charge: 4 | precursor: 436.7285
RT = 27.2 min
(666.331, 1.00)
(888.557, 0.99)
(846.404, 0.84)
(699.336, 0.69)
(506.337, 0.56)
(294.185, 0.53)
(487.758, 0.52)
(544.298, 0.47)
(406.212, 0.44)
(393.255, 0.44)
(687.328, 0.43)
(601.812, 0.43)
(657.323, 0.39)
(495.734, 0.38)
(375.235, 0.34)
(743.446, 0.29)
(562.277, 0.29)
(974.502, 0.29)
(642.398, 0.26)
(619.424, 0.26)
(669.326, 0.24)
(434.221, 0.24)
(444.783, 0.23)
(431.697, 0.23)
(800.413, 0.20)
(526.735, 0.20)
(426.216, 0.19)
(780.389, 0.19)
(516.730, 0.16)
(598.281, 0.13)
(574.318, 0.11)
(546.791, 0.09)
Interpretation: AIDLEDIKFHQC(cam)VR (99%)
Mods: carbamidomethylation on C12 | Chemical formula: C76H122N22O23S | Error: +4.3 ppm | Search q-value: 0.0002 | Observed mass: 1742.885 Da | Order not shown by the fragments: A1-I2, D3-L4, C12-R14
What each peak is:
y3+: 434.221
y4+: 562.277
y5+: 699.336
y6+: 846.404
y7+: 974.502
y7++: 487.758
y8++: 544.298
y9++: 601.812
y10++: 666.331
y12++: 780.389
y10-H2O++: 657.323

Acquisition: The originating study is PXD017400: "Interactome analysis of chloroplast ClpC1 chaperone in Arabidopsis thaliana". The sample was obtained from Arabidopsis thaliana. Recorded for this sample: material: rosette leaf, StrepTactin affinity eluate. Digestion: trypsin. Note that the instrument was Q Exactive.